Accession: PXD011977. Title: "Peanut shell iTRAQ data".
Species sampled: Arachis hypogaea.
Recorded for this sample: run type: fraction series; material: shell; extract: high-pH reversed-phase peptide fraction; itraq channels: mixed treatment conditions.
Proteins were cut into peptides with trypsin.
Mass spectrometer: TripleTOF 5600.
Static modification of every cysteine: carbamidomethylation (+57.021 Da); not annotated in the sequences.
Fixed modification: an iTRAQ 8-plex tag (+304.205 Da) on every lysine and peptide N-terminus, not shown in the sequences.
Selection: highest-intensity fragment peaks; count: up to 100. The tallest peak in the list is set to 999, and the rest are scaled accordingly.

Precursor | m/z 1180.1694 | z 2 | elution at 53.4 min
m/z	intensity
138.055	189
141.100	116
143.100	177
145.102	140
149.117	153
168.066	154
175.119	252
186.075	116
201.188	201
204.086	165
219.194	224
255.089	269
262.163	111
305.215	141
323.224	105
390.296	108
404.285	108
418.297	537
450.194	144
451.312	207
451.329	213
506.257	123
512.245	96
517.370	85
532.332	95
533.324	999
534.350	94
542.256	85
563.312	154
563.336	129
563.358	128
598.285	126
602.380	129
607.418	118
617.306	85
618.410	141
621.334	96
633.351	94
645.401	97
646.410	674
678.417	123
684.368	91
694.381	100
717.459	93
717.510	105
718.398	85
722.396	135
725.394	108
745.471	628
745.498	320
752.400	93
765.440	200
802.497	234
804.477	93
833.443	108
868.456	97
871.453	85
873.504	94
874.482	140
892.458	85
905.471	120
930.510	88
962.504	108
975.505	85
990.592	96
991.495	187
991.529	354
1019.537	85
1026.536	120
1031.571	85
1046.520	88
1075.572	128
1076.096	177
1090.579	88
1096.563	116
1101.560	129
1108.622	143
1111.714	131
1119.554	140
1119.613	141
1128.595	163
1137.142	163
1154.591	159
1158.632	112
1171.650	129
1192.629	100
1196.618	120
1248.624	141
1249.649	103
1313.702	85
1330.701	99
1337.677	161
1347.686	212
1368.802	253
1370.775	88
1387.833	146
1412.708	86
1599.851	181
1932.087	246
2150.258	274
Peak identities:
m/z 175.119: y1
m/z 765.440: y6
m/z 991.529: y8
m/z 1248.624: y10
m/z 1347.686: y11
m/z 418.297: b1
m/z 533.324: b2
m/z 646.410: b3
m/z 745.471: b4
m/z 802.497: b5
m/z 1111.714: b8
m/z 1368.802: b10
m/z 1101.560: y9-H2O
m/z 962.504: y17-H2O++
m/z 390.296: a1
m/z 618.410: a3
m/z 1171.650: parent-NH3++
m/z 305.215: tag ion
Ranked matches:
1) LDLVGPIVEQPEYNLLSR, probability 99%
Molecular formula: C100[13C]7H175N26[15N]O32; Calculated mass: 2358.3102 Da; Precursor error: +6.0 ppm; Explained intensity: 34%; Backbone bonds with an ion: 10 of 17; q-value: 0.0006; Neutral mass: 2358.324 Da